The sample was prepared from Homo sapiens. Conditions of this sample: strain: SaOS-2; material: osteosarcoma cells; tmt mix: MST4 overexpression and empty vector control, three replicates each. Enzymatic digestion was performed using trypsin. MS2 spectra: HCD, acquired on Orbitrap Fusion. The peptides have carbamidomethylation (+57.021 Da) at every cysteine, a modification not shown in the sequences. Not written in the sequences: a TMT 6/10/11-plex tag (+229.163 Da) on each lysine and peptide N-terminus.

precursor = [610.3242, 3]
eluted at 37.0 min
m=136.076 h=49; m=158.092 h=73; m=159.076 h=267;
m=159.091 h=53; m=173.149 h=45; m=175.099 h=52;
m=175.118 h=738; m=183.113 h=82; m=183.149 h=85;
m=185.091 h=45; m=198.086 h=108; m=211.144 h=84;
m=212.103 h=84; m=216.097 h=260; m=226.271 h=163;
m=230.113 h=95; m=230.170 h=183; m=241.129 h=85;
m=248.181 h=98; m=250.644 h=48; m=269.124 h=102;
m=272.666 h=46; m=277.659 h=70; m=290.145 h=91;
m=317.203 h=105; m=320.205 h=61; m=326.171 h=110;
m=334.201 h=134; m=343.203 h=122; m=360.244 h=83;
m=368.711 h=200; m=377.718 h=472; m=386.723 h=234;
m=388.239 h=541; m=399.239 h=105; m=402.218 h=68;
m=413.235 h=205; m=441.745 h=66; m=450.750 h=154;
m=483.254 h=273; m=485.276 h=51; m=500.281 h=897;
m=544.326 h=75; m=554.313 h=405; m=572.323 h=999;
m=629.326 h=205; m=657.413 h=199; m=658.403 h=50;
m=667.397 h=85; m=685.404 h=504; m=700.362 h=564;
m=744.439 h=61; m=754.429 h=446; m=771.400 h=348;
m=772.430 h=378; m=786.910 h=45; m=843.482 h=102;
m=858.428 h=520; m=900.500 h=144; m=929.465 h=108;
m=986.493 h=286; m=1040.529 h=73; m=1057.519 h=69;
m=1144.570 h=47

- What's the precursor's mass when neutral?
  Using (m/z − 1.00728) × 3, the mass is 1827.951 Da.

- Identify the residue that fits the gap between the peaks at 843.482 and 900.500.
  The separation is 57.018, consistent with glycine (G) at residue mass 57.021.

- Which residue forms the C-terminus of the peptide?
  Arginine, i.e. R.

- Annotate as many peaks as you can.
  [(175.118, "y1 +R"), (290.145, "y2 +D"), (500.281, "y4 +PL"), (250.644, "y4(2+)"), (629.326, "y5 +E"), (700.362, "y6 +A"), (771.400, "y7 +A"), (858.428, "y8 +S"), (929.465, "y9 +A"), (986.493, "y10 +G"), (1057.519, "y11 +A"), (1144.570, "y12 +S"), (317.203, "b1 +S"), (388.239, "b2 +A"), (572.323, "b4 +PS"), (685.404, "b5 +L"), (772.430, "b6 +S"), (843.482, "b7 +A"), (900.500, "b8 +G"), (158.092, "y1-NH3"), (483.254, "y4-NH3"), (554.313, "b4-H2O"), (667.397, "b5-H2O"), (754.429, "b6-H2O"), (360.244, "a2"), (544.326, "a4"), (657.413, "a5"), (744.439, "a6"), (159.076, "int(SA)"), (183.149, "int(PL-CO)"), (185.091, "int(PS)"), (198.086, "int(SAG-H2O)"), (211.144, "int(PL)"), (212.103, "int(ASA-H2O)"), (216.097, "int(SAG)"), (230.113, "int(ASA)"), (326.171, "int(PLD)"), (230.170, "intact tag")]

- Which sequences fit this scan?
  SAPSLSAGASAAEPLDR - 99%

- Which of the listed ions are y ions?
  y1, y2, y4, y5, y6, y7, y8, y9, y10, y11 and y12.

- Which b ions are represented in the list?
  b1, b2, b4, b5, b6, b7 and b8.

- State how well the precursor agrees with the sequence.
  Theory gives m/z 610.3249; the error is then -1.2 ppm.

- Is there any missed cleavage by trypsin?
  There are none.